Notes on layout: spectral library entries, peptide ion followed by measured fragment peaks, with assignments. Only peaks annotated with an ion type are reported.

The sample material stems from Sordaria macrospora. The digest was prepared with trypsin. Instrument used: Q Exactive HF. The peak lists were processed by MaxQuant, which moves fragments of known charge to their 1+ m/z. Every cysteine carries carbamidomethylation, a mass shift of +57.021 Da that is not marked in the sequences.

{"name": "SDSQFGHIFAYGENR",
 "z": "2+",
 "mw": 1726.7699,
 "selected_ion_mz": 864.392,
 "peaks": [[856.397,1000,"y7"],[969.483,528,"y8"],[289.162,490,"y2"],[1163.561,454,"y10"],[709.329,355,"y6"],[203.067,334,"b2"],[759.307,312,"b7"],[175.120,295,"y1"],[216.099,268,"int SQ"],[475.224,257,"y4"],[638.291,241,"y5"],[731.311,239,"a7"],[1106.540,236,"y9"],[1310.620,212,"y11"],[872.393,177,"b8"],[195.089,161,"int GH"],[400.148,129,"b4-H2O"],[272.137,122,"y2-NH3"],[342.157,115,"int FGH"],[223.156,108,"int HI-CO"],[175.072,107,"a2"],[120.081,103,"imm. F"],[308.172,89,"int GHI"],[136.076,87,"imm. Y"],[251.151,83,"int HI"],[167.094,81,"int GH-CO"],[418.156,80,"b4"],[844.395,74,"a8"],[272.088,70,"b3-H2O"],[290.098,68,"b3"],[1019.454,68,"b9"],[198.088,66,"int SQ-H2O"],[604.237,31,"b6-H2O"],[565.224,31,"b5"],[742.285,28,"b7-NH3"],[244.093,27,"int EN"],[187.071,24,"int GE"],[741.292,22,"b7-H2O"],[158.093,22,"y1-NH3"],[839.375,21,"y7-NH3"]]}
Certainty: 0.99